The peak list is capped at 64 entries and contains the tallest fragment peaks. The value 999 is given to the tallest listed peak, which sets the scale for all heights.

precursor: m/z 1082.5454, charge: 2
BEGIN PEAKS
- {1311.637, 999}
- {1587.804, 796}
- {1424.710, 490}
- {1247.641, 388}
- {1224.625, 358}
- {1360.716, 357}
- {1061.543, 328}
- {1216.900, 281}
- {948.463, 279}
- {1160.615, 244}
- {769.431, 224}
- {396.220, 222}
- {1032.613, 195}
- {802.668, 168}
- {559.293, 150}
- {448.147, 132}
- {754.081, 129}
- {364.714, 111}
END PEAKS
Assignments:
| m/z | ion |
|---|---|
| 396.220 | b5-H2O |
| 559.293 | b6-H2O |
| 769.431 | y7-CH4SO |
| 948.463 | y8 |
| 1061.543 | y9 |
| 1160.615 | y10-CH4SO |
| 1224.625 | y10 |
| 1247.641 | y11-CH4SO |
| 1311.637 | y11 |
| 1424.710 | y12 |
| 1587.804 | y13 |
ID: SVGGLYYLSYLDNNM(ox)LLGR (0.90)
Theoretical neutral mass: 2163.0670 Da; Error: +4.3 ppm; Bonds covered: 6 of 18; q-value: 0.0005; Neutral mass: 2163.076 Da; Order not shown by the fragments: S1-Y6, D12-R19

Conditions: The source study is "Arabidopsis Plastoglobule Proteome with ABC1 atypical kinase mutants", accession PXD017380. In terms of species, the sample is from Arabidopsis thaliana. Experimental condition: strain: Col-0; time: 2.5 weeks growth; medium: soil, 16 hour photoperiod. The digestion used trypsin. Measured on Q Exactive.